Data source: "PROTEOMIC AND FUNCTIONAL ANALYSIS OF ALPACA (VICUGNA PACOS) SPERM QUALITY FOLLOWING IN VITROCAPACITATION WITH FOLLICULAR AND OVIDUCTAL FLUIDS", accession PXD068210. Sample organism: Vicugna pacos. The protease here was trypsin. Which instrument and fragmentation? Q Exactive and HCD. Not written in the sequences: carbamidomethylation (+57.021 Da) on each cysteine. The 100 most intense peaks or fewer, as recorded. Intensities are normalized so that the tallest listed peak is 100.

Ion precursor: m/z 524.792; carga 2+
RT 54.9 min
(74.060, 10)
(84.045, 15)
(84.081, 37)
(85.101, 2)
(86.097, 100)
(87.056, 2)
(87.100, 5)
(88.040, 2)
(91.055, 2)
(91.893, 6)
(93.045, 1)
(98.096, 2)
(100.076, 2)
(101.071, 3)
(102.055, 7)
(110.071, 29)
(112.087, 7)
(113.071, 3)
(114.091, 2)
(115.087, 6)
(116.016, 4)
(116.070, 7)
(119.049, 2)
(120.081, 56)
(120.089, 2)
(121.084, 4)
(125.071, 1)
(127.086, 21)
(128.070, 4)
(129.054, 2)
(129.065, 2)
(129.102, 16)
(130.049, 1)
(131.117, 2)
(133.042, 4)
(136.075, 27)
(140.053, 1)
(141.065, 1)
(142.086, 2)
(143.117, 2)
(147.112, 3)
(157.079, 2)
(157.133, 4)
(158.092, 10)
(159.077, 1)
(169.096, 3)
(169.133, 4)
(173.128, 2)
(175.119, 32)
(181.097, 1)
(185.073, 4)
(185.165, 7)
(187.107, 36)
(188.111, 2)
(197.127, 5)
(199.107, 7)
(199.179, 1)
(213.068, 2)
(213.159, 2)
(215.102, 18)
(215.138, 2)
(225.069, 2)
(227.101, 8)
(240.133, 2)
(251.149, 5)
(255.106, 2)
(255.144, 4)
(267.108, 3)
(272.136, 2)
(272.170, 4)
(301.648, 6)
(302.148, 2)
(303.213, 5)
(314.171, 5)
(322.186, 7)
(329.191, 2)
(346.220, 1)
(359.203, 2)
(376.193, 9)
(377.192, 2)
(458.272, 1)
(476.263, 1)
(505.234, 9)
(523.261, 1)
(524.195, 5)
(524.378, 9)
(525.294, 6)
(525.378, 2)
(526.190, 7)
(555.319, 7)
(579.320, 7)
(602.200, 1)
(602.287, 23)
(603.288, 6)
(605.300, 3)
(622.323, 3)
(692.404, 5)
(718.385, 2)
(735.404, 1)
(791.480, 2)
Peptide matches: {"DVVLFEK(carb)R": "35%", "another sequence or form": "65%"}
Precursor neutral mass: 1047.569 Da
Fragment annotation:
175.119,y1
346.220,y2
622.323,y4
735.404,y5
215.102,b2
314.171,b3
158.092,y1-NH3
329.191,y2-NH3
605.300,y4-NH3
718.385,y5-NH3
359.203,y5-H2O^2+
458.272,y7-H2O^2+
88.040,a1
187.107,a2
84.045,immonium E-H2O
86.097,immonium L/I
102.055,immonium E
112.087,immonium R-NH3
120.081,immonium F
87.100,immonium L/I M+1
121.084,immonium F M+1
188.111,a2 M+1